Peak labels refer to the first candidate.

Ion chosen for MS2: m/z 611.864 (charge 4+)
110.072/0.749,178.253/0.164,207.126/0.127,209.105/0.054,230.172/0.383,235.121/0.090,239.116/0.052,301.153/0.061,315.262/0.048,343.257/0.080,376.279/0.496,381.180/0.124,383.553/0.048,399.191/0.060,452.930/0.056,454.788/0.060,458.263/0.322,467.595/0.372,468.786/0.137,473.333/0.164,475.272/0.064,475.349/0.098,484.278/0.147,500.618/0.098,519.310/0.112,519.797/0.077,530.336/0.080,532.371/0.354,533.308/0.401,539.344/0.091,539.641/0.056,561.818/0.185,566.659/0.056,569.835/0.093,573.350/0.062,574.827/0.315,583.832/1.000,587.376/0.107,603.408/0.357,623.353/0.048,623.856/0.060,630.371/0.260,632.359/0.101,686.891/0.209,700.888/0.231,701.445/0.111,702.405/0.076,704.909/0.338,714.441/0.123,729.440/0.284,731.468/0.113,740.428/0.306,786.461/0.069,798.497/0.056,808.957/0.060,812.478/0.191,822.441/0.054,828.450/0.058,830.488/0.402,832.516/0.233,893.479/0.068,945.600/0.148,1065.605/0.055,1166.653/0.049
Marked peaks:
* 376.279 = y1
* 475.349 = y2
* 532.371 = y3
* 603.408 = y4
* 731.468 = y5
* 832.516 = y6
* 945.600 = y7
* 468.786 = b4^2+
* 1065.605 = b5
* 533.308 = b5^2+
* 1166.653 = b6
* 583.832 = b6^2+
* 632.359 = b7^2+
* 700.888 = b8^2+
* 467.595 = b8^3+
* 500.618 = b9^3+
* 714.441 = y5-NH3
* 574.827 = b6-H2O^2+
* 623.353 = b7-H2O^2+
* 207.126 = internal PH-CO
* 235.121 = internal PH
* 301.153 = internal TQA
* 110.072 = imm. H
* 230.172 = tag ion
* 623.856 = b7-H2O^2+ isotope
Proposed sequence: [TMT6plex]-DK[TMT6plex]SFETPHVLTQAGVK[TMT6plex] [99%]
Intensity explained: 56% | Bond coverage: 12 of 15 | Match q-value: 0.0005 | Protein match: Amidohydrolase (Dhaf_1389, B8G2C7) | Protein positions: 287-302 | Measured neutral mass: 2443.427 Da | Residues whose order the peaks leave open: D1-F4

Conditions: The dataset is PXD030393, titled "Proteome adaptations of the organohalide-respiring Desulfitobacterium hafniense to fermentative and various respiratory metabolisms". Organism(s): Desulfitobacterium hafniense DCB-2. Conditions of this sample: strain: DCB-2; material: cells; extract: OFF-Gel peptide fraction; fraction: 09. Digestion was done with trypsin. Spectra were recorded on Orbitrap Fusion Lumos using HCD fragmentation.